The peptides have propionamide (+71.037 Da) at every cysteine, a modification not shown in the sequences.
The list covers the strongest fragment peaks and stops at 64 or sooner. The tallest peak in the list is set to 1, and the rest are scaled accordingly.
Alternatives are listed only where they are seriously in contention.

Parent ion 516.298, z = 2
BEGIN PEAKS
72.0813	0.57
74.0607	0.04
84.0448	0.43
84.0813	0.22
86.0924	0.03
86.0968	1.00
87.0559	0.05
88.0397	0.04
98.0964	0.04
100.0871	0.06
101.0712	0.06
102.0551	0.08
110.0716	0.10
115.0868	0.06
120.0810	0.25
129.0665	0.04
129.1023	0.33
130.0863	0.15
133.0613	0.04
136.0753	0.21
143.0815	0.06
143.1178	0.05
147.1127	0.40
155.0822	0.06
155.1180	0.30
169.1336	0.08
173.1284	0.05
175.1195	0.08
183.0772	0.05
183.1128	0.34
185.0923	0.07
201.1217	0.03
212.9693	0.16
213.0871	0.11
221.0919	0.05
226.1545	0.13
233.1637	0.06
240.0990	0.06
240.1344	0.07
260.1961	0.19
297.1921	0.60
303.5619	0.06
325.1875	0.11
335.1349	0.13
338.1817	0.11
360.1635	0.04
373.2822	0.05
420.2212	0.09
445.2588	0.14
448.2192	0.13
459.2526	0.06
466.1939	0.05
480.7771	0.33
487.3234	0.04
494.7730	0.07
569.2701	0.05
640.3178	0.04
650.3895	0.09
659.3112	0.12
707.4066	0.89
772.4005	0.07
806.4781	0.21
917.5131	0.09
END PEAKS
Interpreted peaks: 147.1127 y(1)+ +K | 260.1961 y(2)+ +L | 373.2822 y(3)+ +I | 487.3234 y(4)+ +N | 650.3895 y(5)+ +Y | 707.4066 y(6)+ +G | 806.4781 y(7)+ +V | 445.2588 y(8)++ +T[-18.0106] | 480.7771 y(9)++ +A | 143.0815 b(2)+ +AA | 325.1875 b(4)+ +T[-18.0106]V | 659.3112 b(7)+ +GYN | 772.4005 b(8)+ +I | 129.1023 y(1)-H2O+ | 130.0863 y(1)-NH3+ | 115.0868 a(2)+ | 297.1921 a(4)+ | 155.0822 internal AT[-18.0106] | 155.1180 internal T[-18.0106]V-CO | 183.1128 internal T[-18.0106]V | 221.0919 internal GY | 240.1344 internal T[-18.0106]VG | 335.1349 internal GYN | 448.2192 internal GYNI | 72.0813 imm. V | 84.0813 imm. K-NH3 | 86.0968 imm. L/I | 87.0559 imm. N | 136.0753 imm. Y
Proposed sequence: AAT[-18.0106]VGYNILK
Match probability: 90%
Other contenders: none close
Formula: C48H78N12O13 | Explained intensity: 71% | Source protein: Isoaspartyl peptidase/L-asparaginase (ASRGL1, Q32LE5) | Position in protein: 30-39 | Taxon: Bos taurus | Precursor neutral mass: 1030.581 Da

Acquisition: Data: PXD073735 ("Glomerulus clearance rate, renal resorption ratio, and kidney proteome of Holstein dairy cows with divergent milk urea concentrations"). The analysed material came from Bos taurus. Sample conditions: strain: German Holstein; material: kidney cortex and medulla; medium: total mixed ration, 15% crude protein. Enzyme used for proteolysis: trypsin. Recorded on Q Exactive HF.